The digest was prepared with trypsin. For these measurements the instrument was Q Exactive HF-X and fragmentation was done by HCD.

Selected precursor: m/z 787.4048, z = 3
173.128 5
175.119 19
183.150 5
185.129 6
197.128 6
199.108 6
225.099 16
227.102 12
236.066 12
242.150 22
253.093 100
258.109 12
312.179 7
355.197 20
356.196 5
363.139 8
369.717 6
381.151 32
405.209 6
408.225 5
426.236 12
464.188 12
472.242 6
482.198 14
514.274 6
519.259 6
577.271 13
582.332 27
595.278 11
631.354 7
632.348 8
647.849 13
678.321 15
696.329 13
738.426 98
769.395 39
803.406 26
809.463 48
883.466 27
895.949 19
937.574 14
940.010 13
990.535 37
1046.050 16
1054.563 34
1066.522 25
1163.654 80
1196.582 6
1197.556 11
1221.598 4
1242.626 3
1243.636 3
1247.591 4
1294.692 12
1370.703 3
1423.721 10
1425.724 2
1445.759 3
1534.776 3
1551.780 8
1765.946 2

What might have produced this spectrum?
DHQTITIQEMPEKAPAGQLPR (prob. 0.99)

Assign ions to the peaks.
175.119 y1 | 199.108 int(PE-CO) | 225.099 a2 | 227.102 int(PE) | 242.150 int(IQ) | 253.093 b2 | 258.109 int(QE) | 355.197 int(PEK) | 363.139 b3-H2O | 369.717 y7++ | 381.151 b3 | 405.209 b7++ | 426.236 int(PEKA) | 464.188 b4-H2O | 472.242 int(TIQE) | 482.198 b4 | 577.271 b5-H2O | 582.332 y11++ | 595.278 b5 | 647.849 y12++ | 678.321 b6-H2O | 696.329 b6 | 738.426 y7 | 809.463 y8 | 883.466 y16++ | 895.949 b16++ | 940.010 y17++ | 990.535 y18++ | 1046.050 y19-NH3++ | 1054.563 y19++ | 1066.522 b9 | 1163.654 y11 | 1197.556 b10 | 1294.692 y12 | 1423.721 y13 | 1534.776 y14-NH3 | 1551.780 y14 | 1765.946 y16
Probably co-isolated: IYQNIQDGSLDLNAAESGVQHKPSAPQGGR (4+), giving 514.274 y5 | 519.259 b4 | 769.395 y8 | 1247.591 b11